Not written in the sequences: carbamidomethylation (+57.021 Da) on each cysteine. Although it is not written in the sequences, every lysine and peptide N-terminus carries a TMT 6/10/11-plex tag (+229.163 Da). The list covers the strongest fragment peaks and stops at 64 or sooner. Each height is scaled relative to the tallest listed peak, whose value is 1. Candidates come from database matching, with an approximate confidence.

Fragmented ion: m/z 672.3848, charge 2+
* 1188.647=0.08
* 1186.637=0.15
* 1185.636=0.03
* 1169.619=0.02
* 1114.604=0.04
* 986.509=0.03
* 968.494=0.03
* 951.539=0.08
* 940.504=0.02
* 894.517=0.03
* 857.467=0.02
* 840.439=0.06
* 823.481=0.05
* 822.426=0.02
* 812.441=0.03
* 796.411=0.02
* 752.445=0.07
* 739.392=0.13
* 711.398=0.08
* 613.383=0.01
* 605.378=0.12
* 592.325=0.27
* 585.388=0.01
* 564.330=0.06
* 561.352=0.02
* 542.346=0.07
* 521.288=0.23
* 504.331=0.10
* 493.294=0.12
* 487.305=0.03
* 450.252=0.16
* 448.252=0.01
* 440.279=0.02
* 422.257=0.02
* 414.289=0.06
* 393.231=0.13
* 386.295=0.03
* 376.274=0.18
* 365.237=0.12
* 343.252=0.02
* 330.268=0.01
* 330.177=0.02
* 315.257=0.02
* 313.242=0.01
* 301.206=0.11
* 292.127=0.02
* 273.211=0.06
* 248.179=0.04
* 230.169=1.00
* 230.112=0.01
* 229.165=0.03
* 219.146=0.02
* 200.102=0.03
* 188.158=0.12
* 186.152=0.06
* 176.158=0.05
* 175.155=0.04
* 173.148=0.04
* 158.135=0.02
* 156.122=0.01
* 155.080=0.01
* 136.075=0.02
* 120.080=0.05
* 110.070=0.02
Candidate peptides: {"YGAAFTQK": 0.99}
Mods: only the fixed ones; Molecular formula: C57[13C]8H100N12[15N]2O16; Bonds covered: 7 of 7; Measured neutral mass: 1342.755 Da; Order not shown by the fragments: none
Annotated peaks:
120.080  immonium F
136.075  immonium Y
200.102  internal GAA
230.112  internal TQ
230.169  cleaved tag
365.237  a1
376.274  y1
393.231  b1
422.257  a2
450.252  b2
487.305  y2-NH3
493.294  a3
504.331  y2
521.288  b3
564.330  a4
592.325  b4
605.378  y3
711.398  a5
739.392  b5
752.445  y4
812.441  a6
822.426  b6-H2O
823.481  y5
840.439  b6
894.517  y6
940.504  a7
951.539  y7
968.494  b7

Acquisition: Protein cleavage by trypsin. Fragmentation was carried out by HCD.